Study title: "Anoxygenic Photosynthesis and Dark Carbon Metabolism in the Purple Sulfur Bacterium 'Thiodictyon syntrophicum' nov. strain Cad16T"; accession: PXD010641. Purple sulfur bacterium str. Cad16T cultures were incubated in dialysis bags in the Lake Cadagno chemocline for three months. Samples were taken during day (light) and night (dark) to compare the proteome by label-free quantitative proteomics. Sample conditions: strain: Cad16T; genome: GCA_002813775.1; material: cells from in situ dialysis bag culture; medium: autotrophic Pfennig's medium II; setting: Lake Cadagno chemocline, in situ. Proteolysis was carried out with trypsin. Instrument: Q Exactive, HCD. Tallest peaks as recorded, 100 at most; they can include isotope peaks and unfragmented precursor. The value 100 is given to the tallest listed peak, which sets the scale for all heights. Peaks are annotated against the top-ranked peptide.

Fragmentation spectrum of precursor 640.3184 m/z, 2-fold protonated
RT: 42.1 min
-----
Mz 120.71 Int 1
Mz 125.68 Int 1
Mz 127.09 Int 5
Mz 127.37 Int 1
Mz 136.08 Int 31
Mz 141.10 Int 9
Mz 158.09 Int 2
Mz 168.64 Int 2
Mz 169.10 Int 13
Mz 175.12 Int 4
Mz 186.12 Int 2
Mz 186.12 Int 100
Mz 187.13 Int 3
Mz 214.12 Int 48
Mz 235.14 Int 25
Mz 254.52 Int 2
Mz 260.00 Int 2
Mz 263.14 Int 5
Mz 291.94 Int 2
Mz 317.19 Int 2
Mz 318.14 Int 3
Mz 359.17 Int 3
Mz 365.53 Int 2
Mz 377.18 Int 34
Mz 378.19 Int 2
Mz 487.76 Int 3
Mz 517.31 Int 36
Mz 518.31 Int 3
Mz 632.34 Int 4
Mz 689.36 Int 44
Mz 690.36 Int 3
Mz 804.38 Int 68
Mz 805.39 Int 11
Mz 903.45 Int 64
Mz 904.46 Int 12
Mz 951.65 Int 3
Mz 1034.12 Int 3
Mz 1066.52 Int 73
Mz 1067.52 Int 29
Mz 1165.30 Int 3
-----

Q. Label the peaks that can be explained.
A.
- a2, 186.12
- y10, 1066.52
- y8, 804.38
- y9, 903.45
- b2, 214.12
- y7, 689.36
- y5, 517.31
- b3, 377.18
- immonium Y, 136.08
- y10 13C, 1067.52
- int. VY-CO, 235.14
- y9 13C, 904.46
- y8 13C, 805.39
- int. VY, 263.14
- y1, 175.12
- y6, 632.34
- y5 13C, 518.31
- b3-H2O, 359.17
- y7 13C, 690.36
- a2 13C, 187.13
- y3, 317.19
- b3 13C, 378.19
- y1-NH3, 158.09

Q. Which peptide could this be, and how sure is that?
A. NVYVDGDSLAAR
Probability correct: 0.99

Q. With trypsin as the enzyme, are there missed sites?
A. Count: 0.

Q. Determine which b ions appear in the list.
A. b2 and b3.